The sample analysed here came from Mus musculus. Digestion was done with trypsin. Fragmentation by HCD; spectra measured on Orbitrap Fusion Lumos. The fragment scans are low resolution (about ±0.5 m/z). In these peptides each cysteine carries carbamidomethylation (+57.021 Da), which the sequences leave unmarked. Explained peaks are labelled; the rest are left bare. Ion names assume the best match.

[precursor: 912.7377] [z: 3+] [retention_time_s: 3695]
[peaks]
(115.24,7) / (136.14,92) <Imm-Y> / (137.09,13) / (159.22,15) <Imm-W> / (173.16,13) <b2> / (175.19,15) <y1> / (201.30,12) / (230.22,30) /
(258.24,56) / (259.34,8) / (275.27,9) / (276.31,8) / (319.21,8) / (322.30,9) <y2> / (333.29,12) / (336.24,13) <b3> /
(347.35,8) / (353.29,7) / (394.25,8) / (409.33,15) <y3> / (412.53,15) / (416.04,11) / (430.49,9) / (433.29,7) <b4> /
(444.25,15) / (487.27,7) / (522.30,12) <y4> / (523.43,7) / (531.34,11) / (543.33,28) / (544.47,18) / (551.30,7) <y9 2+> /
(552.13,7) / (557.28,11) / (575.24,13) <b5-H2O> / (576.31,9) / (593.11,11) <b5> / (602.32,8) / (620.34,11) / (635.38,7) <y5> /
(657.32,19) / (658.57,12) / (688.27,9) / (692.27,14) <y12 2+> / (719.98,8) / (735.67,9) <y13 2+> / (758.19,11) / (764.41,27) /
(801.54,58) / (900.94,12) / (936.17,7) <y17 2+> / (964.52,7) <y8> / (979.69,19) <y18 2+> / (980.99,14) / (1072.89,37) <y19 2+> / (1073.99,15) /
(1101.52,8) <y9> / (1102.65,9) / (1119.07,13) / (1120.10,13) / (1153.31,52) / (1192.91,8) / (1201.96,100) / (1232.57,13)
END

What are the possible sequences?
GDYPCWSAWSGSSGHHSNQLLSFR
Reliability: high

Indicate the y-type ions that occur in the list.
y1, y2, y3, y4, y5, y8, y9, y12, y13, y17, y18 and y19.

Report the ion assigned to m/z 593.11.
At m/z 593.11 the ion is b5, which denotes the first 5 residues (GDYPC), charge 1+.

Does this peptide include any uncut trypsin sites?
No.